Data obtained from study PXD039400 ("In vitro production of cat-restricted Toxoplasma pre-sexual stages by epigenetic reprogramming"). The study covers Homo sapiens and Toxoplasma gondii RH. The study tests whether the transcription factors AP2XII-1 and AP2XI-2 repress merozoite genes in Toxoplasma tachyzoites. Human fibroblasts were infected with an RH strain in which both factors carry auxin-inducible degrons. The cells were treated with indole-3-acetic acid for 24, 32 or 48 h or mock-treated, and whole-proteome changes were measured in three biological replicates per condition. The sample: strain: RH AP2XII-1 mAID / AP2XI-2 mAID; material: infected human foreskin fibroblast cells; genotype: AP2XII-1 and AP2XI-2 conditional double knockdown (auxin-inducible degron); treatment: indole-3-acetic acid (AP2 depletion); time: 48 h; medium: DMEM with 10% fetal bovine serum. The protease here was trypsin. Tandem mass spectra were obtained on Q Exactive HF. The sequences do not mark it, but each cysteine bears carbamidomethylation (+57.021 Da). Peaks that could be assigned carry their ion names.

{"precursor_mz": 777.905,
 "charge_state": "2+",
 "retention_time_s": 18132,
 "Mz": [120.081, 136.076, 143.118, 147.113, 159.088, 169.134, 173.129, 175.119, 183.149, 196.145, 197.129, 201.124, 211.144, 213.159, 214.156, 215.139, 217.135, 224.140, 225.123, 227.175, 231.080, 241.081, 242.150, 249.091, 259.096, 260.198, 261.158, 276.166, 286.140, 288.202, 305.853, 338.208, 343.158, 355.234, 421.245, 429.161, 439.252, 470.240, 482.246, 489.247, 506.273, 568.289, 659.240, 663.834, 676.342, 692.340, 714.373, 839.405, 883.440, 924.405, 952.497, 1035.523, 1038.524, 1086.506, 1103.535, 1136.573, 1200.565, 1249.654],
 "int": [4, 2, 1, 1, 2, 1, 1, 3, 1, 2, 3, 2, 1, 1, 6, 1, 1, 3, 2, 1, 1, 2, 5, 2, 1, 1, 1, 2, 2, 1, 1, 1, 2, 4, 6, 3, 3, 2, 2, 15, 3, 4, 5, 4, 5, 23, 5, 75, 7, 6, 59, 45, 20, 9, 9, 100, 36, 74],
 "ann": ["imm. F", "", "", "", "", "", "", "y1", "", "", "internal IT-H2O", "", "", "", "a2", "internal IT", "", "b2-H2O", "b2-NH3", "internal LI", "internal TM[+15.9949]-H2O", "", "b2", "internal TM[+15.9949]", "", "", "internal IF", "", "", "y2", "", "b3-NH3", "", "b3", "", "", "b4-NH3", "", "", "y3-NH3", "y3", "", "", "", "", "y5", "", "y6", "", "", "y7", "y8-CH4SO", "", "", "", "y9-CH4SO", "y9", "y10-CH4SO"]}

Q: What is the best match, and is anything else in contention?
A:
  QLITM[+15.9949]IFGEW[+31.9898]LR | 90%